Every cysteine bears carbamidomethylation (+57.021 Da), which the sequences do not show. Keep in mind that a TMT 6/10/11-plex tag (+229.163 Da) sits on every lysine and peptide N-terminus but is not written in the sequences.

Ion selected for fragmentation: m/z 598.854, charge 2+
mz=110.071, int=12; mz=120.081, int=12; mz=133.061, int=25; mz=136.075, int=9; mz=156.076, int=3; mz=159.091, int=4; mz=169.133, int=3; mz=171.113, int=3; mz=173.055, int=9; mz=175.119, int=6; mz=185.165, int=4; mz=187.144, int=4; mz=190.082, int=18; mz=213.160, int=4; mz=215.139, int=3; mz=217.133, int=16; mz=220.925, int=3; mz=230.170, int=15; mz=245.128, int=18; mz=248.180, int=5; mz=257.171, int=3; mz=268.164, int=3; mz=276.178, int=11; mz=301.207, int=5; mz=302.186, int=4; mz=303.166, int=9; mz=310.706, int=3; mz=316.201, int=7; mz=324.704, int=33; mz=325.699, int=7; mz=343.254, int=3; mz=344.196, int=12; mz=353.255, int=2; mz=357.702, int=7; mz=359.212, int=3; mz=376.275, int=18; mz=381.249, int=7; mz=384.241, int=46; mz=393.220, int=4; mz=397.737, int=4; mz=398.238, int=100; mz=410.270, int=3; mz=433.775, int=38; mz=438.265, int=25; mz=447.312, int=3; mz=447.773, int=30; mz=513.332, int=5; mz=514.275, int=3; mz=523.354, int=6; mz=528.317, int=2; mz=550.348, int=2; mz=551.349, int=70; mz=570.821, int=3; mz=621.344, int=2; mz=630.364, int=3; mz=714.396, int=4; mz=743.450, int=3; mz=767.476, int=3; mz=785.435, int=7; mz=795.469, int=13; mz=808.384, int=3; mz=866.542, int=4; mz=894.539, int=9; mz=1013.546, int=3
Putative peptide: AHLPFVLGN - 99%
Mods: only the fixed ones | Theoretical neutral mass: 1195.6916 Da | Share of listed intensity explained: 64% | Cleavages seen: 8 of 8 | Protein: Multidrug transporter (DQK91_16395, A0A6P1ZCX5) | Residues: 22-30 | Species: Oceanidesulfovibrio marinus | Neutral mass: 1195.693 Da | Termini: one end was not made by the enzyme | Order not fixed by the main ion series: none
Ion assignments:
mz=110.071, int=12, ion=imm H; mz=120.081, int=12, ion=imm F; mz=133.061, int=25, ion=y1; mz=136.075, int=9, ion=none; mz=156.076, int=3, ion=none; mz=159.091, int=4, ion=none; mz=169.133, int=3, ion=none; mz=171.113, int=3, ion=int. LG; mz=173.055, int=9, ion=y2-NH3; mz=175.119, int=6, ion=none; mz=185.165, int=4, ion=int. VL-CO; mz=187.144, int=4, ion=none; mz=190.082, int=18, ion=y2; mz=213.160, int=4, ion=int. VL; mz=215.139, int=3, ion=none; mz=217.133, int=16, ion=int. PF-CO; mz=220.925, int=3, ion=none; mz=230.170, int=15, ion=cleaved tag; mz=245.128, int=18, ion=int. PF; mz=248.180, int=5, ion=none; mz=257.171, int=3, ion=none; mz=268.164, int=3, ion=none; mz=276.178, int=11, ion=none; mz=301.207, int=5, ion=b1; mz=302.186, int=4, ion=none; mz=303.166, int=9, ion=y3; mz=310.706, int=3, ion=none; mz=316.201, int=7, ion=none; mz=324.704, int=33, ion=b4++; mz=325.699, int=7, ion=none; mz=343.254, int=3, ion=none; mz=344.196, int=12, ion=int. PFV; mz=353.255, int=2, ion=none; mz=357.702, int=7, ion=none; mz=359.212, int=3, ion=none; mz=376.275, int=18, ion=none; mz=381.249, int=7, ion=none; mz=384.241, int=46, ion=none; mz=393.220, int=4, ion=none; mz=397.737, int=4, ion=none; mz=398.238, int=100, ion=b5++; mz=410.270, int=3, ion=a2; mz=433.775, int=38, ion=none; mz=438.265, int=25, ion=b2; mz=447.312, int=3, ion=none; mz=447.773, int=30, ion=b6++; mz=513.332, int=5, ion=none; mz=514.275, int=3, ion=none; mz=523.354, int=6, ion=a3; mz=528.317, int=2, ion=none; mz=550.348, int=2, ion=none; mz=551.349, int=70, ion=b3; mz=570.821, int=3, ion=none; mz=621.344, int=2, ion=none; mz=630.364, int=3, ion=none; mz=714.396, int=4, ion=none; mz=743.450, int=3, ion=none; mz=767.476, int=3, ion=a5; mz=785.435, int=7, ion=none; mz=795.469, int=13, ion=b5; mz=808.384, int=3, ion=none; mz=866.542, int=4, ion=a6; mz=894.539, int=9, ion=b6; mz=1013.546, int=3, ion=none

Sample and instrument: Source species: Oceanidesulfovibrio marinus. Sample conditions: run type: fraction series; strain: CS1; material: cells. The digestion used trypsin. Mass spectrometer: Q Exactive Plus. Fragmentation method: HCD.